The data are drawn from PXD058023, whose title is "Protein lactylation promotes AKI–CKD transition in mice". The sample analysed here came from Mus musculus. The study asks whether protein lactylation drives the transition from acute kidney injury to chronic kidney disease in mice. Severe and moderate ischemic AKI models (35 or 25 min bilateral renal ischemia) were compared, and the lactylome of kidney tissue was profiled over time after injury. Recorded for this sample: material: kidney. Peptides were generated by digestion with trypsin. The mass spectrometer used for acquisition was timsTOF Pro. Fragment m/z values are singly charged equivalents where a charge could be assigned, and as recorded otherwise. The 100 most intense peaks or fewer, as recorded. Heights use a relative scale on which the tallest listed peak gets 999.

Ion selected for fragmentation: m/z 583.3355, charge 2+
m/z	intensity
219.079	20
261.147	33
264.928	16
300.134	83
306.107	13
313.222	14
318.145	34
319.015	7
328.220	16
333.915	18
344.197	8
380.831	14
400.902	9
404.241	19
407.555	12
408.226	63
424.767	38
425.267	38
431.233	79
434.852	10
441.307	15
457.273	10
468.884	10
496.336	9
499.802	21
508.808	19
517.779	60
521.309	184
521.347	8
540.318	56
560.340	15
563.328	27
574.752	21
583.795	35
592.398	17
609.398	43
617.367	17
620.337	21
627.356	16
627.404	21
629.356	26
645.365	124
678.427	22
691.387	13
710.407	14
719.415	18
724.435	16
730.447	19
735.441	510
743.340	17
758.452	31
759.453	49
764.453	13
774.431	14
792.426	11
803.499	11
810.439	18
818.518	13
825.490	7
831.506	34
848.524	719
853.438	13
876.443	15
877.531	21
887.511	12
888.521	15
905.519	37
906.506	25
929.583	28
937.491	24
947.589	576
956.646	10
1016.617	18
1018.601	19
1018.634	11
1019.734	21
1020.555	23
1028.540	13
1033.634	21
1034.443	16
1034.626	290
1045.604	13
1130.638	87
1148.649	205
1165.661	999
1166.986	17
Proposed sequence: MSVLK[hydroxyisobutyryl]LFNK
Assignment confidence: 90%
Not ruled out: n/a
Elemental formula: C54H92N12O14S
Theoretical neutral mass: 1164.6577 Da
Error: -1.0 ppm
Matched intensity: 73%
Cleavages seen: 7 of 8
Organism: Mus musculus
Observed mass: 1164.656 Da
What each peak is: 219.079 b2, 300.134 b3-H2O, 318.145 b3, 408.226 y3, 424.767 y6++, 425.267 y6++ 13C, 431.233 b4, 441.307 internal LK[hydroxyisobutyryl]L, 508.808 y8-H2O++, 521.309 y4, 617.367 a5, 627.356 b5-H2O, 645.365 b5, 735.441 y5, 758.452 b6, 831.506 y6-NH3, 848.524 y6, 887.511 b7-H2O, 905.519 b7, 947.589 y7, 1016.617 y8-H2O, 1034.626 y8, 1165.661 precursor